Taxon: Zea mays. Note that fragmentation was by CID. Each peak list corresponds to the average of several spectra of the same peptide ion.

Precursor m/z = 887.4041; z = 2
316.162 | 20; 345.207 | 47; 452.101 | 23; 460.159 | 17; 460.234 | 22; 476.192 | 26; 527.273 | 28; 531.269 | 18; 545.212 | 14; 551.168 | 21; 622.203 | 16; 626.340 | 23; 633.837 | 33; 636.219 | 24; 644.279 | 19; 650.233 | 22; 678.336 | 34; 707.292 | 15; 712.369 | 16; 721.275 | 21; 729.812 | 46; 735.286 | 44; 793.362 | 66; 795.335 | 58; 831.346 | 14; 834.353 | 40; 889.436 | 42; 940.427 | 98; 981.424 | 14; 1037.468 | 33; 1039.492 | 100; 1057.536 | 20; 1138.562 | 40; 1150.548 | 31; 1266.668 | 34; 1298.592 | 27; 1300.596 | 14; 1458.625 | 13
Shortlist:
* LAMC[+57.0215]C[+57.0215]VVFDFADPTK (0.99)
Modified residues: carbamidomethylation on C4 and carbamidomethylation on C5 | Chemical formula: C78H120N18O23S3 | Calculated monoisotopic mass: 1772.7936 Da | Explained intensity: 67% | Bonds covered: 11 of 14 | Order not fixed by the main ion series: L1-A2, P13-K15
Explained peaks:
y3	345.21
y4	460.23
y5	531.27
y6	678.34
y7	793.36
y8	940.43
y9	1039.49
y10	1138.56
y11	1298.59
y12	1458.63
y12++	729.81
y13++	795.34
b3	316.16
b4	476.19
b5	636.22
b6	735.29
b7	834.35
b8	981.42
a6	707.29
internal MC[+57.0215]C[+57.0215]	452.10
internal MC[+57.0215]C[+57.0215]V	551.17